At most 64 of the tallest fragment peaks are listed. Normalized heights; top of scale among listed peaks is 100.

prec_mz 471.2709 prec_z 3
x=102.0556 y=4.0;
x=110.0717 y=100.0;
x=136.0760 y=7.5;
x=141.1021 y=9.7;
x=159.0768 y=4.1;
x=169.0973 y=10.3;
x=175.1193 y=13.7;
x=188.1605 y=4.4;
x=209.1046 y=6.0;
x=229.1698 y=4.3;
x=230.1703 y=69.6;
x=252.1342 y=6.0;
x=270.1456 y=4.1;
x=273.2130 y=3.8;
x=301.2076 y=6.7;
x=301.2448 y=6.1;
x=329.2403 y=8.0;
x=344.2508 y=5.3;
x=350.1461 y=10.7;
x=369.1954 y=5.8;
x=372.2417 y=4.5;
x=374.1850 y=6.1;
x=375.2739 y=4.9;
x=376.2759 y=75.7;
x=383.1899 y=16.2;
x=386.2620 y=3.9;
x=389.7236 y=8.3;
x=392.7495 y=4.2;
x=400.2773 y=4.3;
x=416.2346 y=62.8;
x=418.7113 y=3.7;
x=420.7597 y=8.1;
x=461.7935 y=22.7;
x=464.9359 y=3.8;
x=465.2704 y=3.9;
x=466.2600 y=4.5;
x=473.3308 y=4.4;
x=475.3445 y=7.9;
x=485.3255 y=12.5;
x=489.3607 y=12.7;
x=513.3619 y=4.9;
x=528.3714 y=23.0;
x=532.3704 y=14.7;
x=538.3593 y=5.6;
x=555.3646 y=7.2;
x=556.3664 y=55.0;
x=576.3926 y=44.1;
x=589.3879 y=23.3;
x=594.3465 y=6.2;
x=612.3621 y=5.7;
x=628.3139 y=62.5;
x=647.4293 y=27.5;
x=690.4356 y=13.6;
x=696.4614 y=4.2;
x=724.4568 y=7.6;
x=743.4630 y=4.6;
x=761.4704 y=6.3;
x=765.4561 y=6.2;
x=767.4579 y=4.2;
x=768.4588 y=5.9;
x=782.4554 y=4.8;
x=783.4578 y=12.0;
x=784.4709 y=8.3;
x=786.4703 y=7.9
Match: [TMT6plex]-ADPDHASLK[TMT6plex]
Estimated confidence: 99%
Modifications: a TMT 6/10/11-plex tag on the N-terminus and a TMT 6/10/11-plex tag on K9 | Bond coverage: 7 of 8 | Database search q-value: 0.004 | Termini: one end was not made by the enzyme | Residues whose order the peaks leave open: P3-D4
Fragment ions: 110.07 [immonium H]; 159.08 [AS internal]; 209.10 [HA internal]; 230.17 [cleaved tag]; 273.21 [a1]; 301.21 [b1]; 350.15 [PDH internal]; 374.19 [b5-H2O 2+]; 376.28 [y1]; 383.19 [b5 2+]; 392.75 [y5 2+]; 416.23 [b2]; 418.71 [b6 2+]; 465.27 [prec-H2O 3+]; 489.36 [y2]; 576.39 [y3]; 628.31 [b4]; 647.43 [y4]; 767.46 [y5-NH3]

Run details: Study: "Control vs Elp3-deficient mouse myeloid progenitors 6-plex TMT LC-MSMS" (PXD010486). The sample originates from Mus musculus. Sample details: material: bone marrow myeloid progenitor cells (Lineage- Sca1- Kit+); genotypes mixed: control (Elp3 floxed) and Elp3-deficient (Elp3 floxed vav-iCre), 3 each. Proteins were digested with trypsin. MS instrument: Q Exactive.